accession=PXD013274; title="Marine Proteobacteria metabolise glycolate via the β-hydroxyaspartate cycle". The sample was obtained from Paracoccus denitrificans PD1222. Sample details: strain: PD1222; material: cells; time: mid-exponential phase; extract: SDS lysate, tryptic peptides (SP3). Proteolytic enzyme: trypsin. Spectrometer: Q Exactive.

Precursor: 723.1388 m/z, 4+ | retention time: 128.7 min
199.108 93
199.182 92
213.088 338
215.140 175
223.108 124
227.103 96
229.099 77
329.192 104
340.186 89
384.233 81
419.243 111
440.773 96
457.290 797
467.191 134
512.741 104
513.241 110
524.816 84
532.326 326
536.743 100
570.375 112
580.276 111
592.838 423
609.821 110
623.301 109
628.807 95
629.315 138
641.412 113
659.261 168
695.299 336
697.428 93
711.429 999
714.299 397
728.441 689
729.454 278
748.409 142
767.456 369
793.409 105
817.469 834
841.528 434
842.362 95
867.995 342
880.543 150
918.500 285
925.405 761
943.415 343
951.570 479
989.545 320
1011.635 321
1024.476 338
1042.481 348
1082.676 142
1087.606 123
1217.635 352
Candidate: DVHDIDFTVLTPDPELAGLISALPGRK - 99%
Mods: none | Calculated monoisotopic mass: 2888.5284 Da | Matched intensity: 62% | Bonds covered: 16 of 26 | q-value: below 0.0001
Assignments: 711.43 = y14++, 817.47 = y16++, 457.29 = y4, 925.41 = b8-H2O, 728.44 = y7, 841.53 = y8, 1042.48 = b9, 943.42 = b8, 868.00 = y17++, 1024.48 = b9-H2O, 213.09 = int(PD), 695.30 = b6, 1011.64 = y10, 215.14 = int(LT), 1082.68 = y11, 467.19 = b4, 641.41 = y6, 570.38 = y5, 580.28 = b5, 513.24 = b9-H2O++ M+1, 623.30 = int(PDPELA), 512.74 = b9-H2O++, 227.10 = int(PE), 842.36 = b7, 628.81 = b11++, 199.11 = int(TP), 340.19 = int(PEL)